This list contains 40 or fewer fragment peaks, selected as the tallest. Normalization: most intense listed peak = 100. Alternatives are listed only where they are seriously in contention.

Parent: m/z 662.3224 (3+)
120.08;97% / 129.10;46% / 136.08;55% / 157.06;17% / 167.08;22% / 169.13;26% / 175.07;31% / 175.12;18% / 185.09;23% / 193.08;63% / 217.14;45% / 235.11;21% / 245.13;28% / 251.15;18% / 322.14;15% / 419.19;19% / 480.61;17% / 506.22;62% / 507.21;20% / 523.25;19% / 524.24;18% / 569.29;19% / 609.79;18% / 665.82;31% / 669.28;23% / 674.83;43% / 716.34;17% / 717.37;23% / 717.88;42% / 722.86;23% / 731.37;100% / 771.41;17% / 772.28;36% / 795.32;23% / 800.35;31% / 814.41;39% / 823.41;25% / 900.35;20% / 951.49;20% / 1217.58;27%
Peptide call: LMAKKQSESEDTLPSFSS
Match confidence: 90%
Also possible: -
Calculated mass: 1983.9459 Da; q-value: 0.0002; Taxon: Homo sapiens; Measured neutral mass: 1983.945 Da; Residues whose order the peaks leave open: L1-M2, A3-T12, P14-S15
Peak annotations:
120.08  F immonium
167.08  int PS-H2O
175.07  y2-H2O
185.09  int PS
193.08  y2
217.14  a2
235.11  int SF
245.13  b2
322.14  y3-H2O
419.19  int PSFS
506.22  y5-H2O
524.24  y5
665.82  b12-H2O²⁺
674.83  b12²⁺
722.86  b13-NH3²⁺
731.37  b13²⁺
814.41  b15-H2O²⁺
823.41  b15²⁺

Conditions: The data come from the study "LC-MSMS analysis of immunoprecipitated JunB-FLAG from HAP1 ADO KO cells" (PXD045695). The sample was taken from Homo sapiens. Recorded for this sample: strain: HAP1; material: cells; genotype: ADO knockout, transfected with JUNB-FLAG plasmid; health: chronic myelogenous leukemia derived cell line; treatment: non-targeting control siRNA; dose: 25 nM siRNA; medium: IMDM; extract: JUNB-FLAG immunoprecipitation (Flag-Trap), Arg-C digest. For these measurements the instrument was Orbitrap Eclipse and fragmentation was done by HCD.